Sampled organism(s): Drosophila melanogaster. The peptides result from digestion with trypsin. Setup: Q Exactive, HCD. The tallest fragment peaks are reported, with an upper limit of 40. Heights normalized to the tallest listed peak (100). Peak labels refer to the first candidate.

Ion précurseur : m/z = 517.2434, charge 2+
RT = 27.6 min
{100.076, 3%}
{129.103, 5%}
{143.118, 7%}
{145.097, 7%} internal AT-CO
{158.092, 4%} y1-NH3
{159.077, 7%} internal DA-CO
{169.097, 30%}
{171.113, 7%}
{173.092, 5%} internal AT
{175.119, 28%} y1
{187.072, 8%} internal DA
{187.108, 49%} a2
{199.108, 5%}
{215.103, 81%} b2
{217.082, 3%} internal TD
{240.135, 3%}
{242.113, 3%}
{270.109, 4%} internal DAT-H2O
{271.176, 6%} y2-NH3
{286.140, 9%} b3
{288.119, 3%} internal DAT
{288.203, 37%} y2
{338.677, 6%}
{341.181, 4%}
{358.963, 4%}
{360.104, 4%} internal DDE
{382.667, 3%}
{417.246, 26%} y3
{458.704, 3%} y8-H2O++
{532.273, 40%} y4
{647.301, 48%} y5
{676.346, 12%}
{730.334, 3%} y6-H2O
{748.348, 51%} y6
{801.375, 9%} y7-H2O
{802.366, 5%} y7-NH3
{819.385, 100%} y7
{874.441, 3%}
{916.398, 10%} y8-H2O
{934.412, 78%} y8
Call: VDATDDEIR, probability 99%
Formula: C41H68N12O19
Theoretical neutral mass: 1032.4724 Da
Mass error: -0.1 ppm
Intensity explained: 87%
Cleavages seen: 8 of 8
From protein: IP09819p (Dmel\CG15602, Q4QQ70)
Location: 145-153
Precursor neutral mass: 1032.472 Da